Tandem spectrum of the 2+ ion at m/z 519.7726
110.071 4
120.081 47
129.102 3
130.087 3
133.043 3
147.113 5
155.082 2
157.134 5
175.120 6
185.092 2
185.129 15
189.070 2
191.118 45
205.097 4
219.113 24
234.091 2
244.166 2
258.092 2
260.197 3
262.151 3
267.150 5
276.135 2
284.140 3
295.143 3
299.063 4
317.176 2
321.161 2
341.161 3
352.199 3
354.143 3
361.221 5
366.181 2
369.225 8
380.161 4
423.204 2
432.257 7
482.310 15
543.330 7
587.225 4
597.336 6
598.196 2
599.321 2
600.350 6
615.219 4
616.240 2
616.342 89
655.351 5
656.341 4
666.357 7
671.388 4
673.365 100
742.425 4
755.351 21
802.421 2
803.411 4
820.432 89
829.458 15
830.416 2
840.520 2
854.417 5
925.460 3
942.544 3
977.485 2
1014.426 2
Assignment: AFFGPSAVSR
Posterior probability: 99%
Alternatives: none close
Modifications: none | Molecular formula: C48H71N13O13 | Calculated monoisotopic mass: 1037.5294 Da | Intensity explained: 70% | Bonds covered: 7 of 9 | Source protein: Peptidase S1 domain-containing protein (g.17880, A0A1B6GUX3) | Observed mass: 1037.531 Da | Residues whose order the peaks leave open: A1-F2, P5-S6
Identified fragments:
110.071 4 unassigned
120.081 47 Imm-F
129.102 3 unassigned
130.087 3 unassigned
133.043 3 unassigned
147.113 5 unassigned
155.082 2 internal-GP
157.134 5 unassigned
175.120 6 y1
185.092 2 internal-PS
185.129 15 unassigned
189.070 2 unassigned
191.118 45 a2
205.097 4 internal-FG
219.113 24 b2
234.091 2 unassigned
244.166 2 unassigned
258.092 2 unassigned
260.197 3 unassigned
262.151 3 y2
267.150 5 internal-FF-CO
276.135 2 unassigned
284.140 3 unassigned
295.143 3 internal-FF
299.063 4 unassigned
317.176 2 unassigned
321.161 2 unassigned
341.161 3 unassigned
352.199 3 unassigned
354.143 3 unassigned
361.221 5 y3
366.181 2 b3
369.225 8 unassigned
380.161 4 unassigned
423.204 2 b4
432.257 7 y4
482.310 15 unassigned
543.330 7 unassigned
587.225 4 unassigned
597.336 6 unassigned
598.196 2 unassigned
599.321 2 y6-NH3
600.350 6 unassigned
615.219 4 unassigned
616.240 2 unassigned
616.342 89 y6
655.351 5 y7-H2O
656.341 4 y7-NH3
666.357 7 unassigned
671.388 4 unassigned
673.365 100 y7
742.425 4 unassigned
755.351 21 unassigned
802.421 2 y8-H2O
803.411 4 y8-NH3
820.432 89 y8
829.458 15 unassigned
830.416 2 unassigned
840.520 2 unassigned
854.417 5 unassigned
925.460 3 unassigned
942.544 3 unassigned
977.485 2 unassigned
1014.426 2 unassigned
Likely co-fragmented peptide: C[Carbamidomethyl]TTDHISAAGPWLK (3+), giving y1 147.113, y2 260.197, y4 543.330, y5 600.350, b5 615.219, y6 671.388, y7 742.425, y8 829.458, y9 942.544, b10 1014.426

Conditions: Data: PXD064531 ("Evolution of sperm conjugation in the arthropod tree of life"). Sample conditions: organism: Cuerna striata; material: spermatostyles (pooled from several males); extract: SDS-PAGE gel slice, in-gel tryptic digest; fraction: gel slice 3. Cleavage enzyme: trypsin. The instrument in this experiment was Orbitrap Fusion Lumos.